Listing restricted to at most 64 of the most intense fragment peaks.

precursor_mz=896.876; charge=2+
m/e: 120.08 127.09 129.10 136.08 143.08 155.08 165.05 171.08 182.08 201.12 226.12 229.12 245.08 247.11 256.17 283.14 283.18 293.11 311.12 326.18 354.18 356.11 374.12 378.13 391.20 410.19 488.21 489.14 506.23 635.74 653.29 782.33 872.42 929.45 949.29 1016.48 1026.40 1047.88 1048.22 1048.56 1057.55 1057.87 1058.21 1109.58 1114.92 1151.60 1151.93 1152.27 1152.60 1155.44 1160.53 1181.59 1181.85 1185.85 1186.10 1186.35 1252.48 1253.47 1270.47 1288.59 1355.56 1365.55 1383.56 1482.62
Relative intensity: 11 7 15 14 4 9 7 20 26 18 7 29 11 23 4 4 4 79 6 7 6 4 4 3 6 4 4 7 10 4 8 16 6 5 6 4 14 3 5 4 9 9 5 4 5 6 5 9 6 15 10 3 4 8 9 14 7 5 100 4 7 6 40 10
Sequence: KFDDFEDEEDIVEY
Certainty: almost certain
Not ruled out: n/a
PTMs: none | Explained intensity: 63% | Cleavages seen: 10 of 13
Explained peaks: y1 182.08, y2 311.12, y3 410.19, b3 391.20, b4 506.23, b5 653.29, b6 782.33, b8 1026.40, b9 1155.44, b10 1270.47, b10(2+) 635.74, b11 1383.56, b12 1482.62, y2-H2O 293.11, b4-H2O 488.21, b11-H2O 1365.55, a11 1355.56, internal DI-CO 201.12, internal DI 229.12, internal ED 245.08, internal EDE-H2O 356.11, internal EDE 374.12, internal FDD 378.13, internal DEED 489.14, F immonium 120.08, Y immonium 136.08

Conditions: Sample from Homo sapiens. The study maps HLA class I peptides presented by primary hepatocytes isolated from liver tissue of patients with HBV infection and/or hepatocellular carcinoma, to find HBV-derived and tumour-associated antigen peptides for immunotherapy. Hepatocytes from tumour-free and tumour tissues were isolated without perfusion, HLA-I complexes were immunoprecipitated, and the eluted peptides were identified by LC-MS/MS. Conditions of this sample: extract: HLA-I bound peptides (immunoprecipitation). Enzyme field: none; sample not digested. MS instrument: Orbitrap Fusion Lumos | fragmentation: HCD.